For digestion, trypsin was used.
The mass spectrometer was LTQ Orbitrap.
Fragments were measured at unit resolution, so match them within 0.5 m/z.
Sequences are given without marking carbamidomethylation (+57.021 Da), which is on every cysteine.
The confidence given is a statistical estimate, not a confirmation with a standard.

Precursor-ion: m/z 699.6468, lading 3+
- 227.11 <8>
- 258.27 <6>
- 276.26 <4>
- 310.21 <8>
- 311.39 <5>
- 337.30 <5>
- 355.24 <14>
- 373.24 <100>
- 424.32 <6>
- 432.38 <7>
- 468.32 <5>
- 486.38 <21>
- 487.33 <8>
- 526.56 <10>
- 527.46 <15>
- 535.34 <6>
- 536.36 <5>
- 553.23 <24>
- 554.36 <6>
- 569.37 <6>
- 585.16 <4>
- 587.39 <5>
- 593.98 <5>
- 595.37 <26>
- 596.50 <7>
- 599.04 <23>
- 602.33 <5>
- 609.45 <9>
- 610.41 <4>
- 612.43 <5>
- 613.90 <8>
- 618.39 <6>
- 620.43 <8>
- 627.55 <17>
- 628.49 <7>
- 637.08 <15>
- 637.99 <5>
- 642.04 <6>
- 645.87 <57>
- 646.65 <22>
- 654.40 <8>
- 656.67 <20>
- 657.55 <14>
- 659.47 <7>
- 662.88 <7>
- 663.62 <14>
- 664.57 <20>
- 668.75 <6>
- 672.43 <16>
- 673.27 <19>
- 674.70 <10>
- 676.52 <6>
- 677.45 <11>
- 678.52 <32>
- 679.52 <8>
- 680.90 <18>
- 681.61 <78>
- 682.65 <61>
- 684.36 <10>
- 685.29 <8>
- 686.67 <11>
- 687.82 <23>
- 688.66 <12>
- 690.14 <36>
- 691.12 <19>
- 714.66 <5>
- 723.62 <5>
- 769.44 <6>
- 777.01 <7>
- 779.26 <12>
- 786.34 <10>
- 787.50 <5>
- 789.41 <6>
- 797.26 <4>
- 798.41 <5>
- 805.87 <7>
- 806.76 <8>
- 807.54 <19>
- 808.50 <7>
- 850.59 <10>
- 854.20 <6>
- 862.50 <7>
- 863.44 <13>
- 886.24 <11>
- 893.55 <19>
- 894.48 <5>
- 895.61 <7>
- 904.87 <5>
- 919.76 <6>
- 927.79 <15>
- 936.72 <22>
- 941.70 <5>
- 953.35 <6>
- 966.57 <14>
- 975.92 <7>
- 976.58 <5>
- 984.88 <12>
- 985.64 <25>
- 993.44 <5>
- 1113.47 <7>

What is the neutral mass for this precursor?
Taking the proton mass 1.00728 off the m/z and then multiplying by 3 gives 2095.919 Da.

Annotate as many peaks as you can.
276.26 is y_2 +EK, 373.24 is y_3 +P, 862.50 is y_7, 993.44 is y_8 +M, 645.87 is y_10(2+) +CH, 777.01 is y_12(2+) +FD, 850.59 is y_13(2+) +F, 886.24 is y_14(2+) +A, 936.72 is y_15(2+) +T, 984.88 is y_16(2+) +P, 807.54 is b_7, 553.23 is b_9(2+) +CH, 618.39 is b_10(2+) +M, 805.87 is b_13(2+) +M(ox)VE, 355.24 is y_3-H2O, 310.21 is b_3-NH3, 789.41 is b_7-H2O, 609.45 is b_10-H2O(2+), 808.50 is b_7+i

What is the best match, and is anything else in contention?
{"KPTAFFDCHMM(ox)VENPEK": "fairly confident", "KPTAFFDCHM(ox)MVENPEK": "doubtful"}

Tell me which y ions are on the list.
y2, y3, y7, y8, y10, y12, y13, y14, y15 and y16.

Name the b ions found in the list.
b7, b9, b10 and b13.